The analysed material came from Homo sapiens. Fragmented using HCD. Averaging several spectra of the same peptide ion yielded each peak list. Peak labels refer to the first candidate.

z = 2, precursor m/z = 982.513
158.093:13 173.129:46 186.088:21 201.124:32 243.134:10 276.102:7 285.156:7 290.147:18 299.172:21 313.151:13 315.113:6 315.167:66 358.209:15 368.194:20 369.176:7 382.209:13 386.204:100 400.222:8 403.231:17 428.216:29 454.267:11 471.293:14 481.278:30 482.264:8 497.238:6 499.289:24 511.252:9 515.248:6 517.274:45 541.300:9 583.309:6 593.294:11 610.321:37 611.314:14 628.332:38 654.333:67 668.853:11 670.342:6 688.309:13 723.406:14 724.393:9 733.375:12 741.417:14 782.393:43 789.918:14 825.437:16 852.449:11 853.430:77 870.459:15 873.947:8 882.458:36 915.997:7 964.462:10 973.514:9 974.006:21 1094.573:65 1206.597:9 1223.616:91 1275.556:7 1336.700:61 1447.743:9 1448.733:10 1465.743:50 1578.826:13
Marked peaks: [(158.093, "internal NA-CO"), (173.129, "a2"), (186.088, "internal NA"), (201.124, "b2"), (243.134, "internal LE"), (285.156, "internal VNA"), (290.147, "y2"), (299.172, "internal NAL"), (315.167, "b3"), (358.209, "a4"), (368.194, "b4-H2O"), (369.176, "b4-NH3"), (386.204, "b4"), (403.231, "y3"), (428.216, "internal NALE"), (471.293, "a5"), (481.278, "b5-H2O"), (482.264, "b5-NH3"), (499.289, "b5"), (517.274, "y4"), (610.321, "b6-H2O"), (611.314, "b6-H2O isotope"), (628.332, "b6"), (654.333, "y5"), (668.853, "y11++"), (723.406, "b7-H2O"), (733.375, "y12++"), (741.417, "b7"), (782.393, "y6"), (789.918, "y13++"), (825.437, "y14++"), (852.449, "b8-H2O"), (853.430, "y7"), (870.459, "b8"), (873.947, "y15-NH3++"), (882.458, "y15++"), (915.997, "b16++"), (964.462, "y8-NH3"), (973.514, "parent-H2O++"), (974.006, "parent-NH3++"), (1094.573, "y9"), (1206.597, "y10-NH3"), (1223.616, "y10"), (1336.700, "y11"), (1465.743, "y12"), (1578.826, "y13")]
Proposed sequence: TVNALEIELQAQHNLRD - high
Mods: none | Formula: C83H138N26O29 | Monoisotopic mass: 1963.0123 Da | Intensity explained: 89% | Order not shown by the fragments: T1-V2, L9-Q10